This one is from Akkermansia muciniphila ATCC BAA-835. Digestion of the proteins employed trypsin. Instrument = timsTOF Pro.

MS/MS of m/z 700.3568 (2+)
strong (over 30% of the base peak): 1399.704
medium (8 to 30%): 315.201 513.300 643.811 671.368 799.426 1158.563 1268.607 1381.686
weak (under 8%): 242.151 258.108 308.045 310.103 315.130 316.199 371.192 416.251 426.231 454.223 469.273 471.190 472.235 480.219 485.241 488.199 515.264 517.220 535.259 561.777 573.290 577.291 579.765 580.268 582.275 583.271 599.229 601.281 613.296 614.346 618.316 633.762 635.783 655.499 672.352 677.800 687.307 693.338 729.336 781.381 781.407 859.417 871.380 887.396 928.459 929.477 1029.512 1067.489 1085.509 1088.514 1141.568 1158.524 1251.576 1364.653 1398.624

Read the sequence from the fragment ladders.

Precursor m/z 700.3568 at 2+ works out to 1398.699 Da neutral mass.

Beginning at water plus a proton (19.018), read the y ions from the C-terminus:
y 315.201: +296.183 = residues not identified by this step
y 416.251: +101.050 = T
y 513.300: +97.049 = P
y 614.346: +101.046 = T
y 671.368: +57.022 = G
y 799.426: +128.058 = Q
y 928.459: +129.033 = E
y 1029.512: +101.053 = T
y 1158.563: +129.051 = E
How far from the last y ion to MH+? 241.14 = tentatively L/I + Q, order unknown

b series, N-terminal residue first, counted from a proton (1.007):
b2 242.151: +241.144 = tentatively L/I + Q, order unknown
b3 371.192: +129.041 = E
b4 472.235: +101.043 = T
b5 601.281: +129.046 = E
b6 729.336: +128.055 = Q
b8 887.396: +158.060 = tentatively A + S, or G + T, order unknown
b10 1085.509: +198.113 = tentatively P + T, order unknown
End of the b ladder to MH+ - H2O: 296.19 = residues not identified by this step

That gives <gap 241.144>ETEQGTPT<gap 296.183>; these steps do not settle the rest.

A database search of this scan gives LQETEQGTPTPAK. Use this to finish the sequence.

LQ accounts for the 241.144 gap (calc. 241.143).
PAK accounts for the 296.183 gap (calc. 296.185).
Peptide mass: 1398.699 Da (calculated).

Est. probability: 0.99
Peak annotations: 242.15 [b2] | 258.11 [internal QE] | 315.13 [internal EQG] | 315.20 [y3] | 371.19 [b3] | 416.25 [y4] | 454.22 [b4-H2O] | 472.24 [b4] | 488.20 [internal QETE] | 513.30 [y5] | 515.26 [y10++] | 583.27 [b5-H2O] | 601.28 [b5] | 614.35 [y6] | 643.81 [y12++] | 671.37 [y7] | 729.34 [b6] | 781.41 [y8-H2O] | 799.43 [y8] | 887.40 [b8] | 928.46 [y9] | 1029.51 [y10] | 1067.49 [b10-H2O] | 1085.51 [b10] | 1158.56 [y11] | 1268.61 [y12-H2O] | 1399.70 [parent]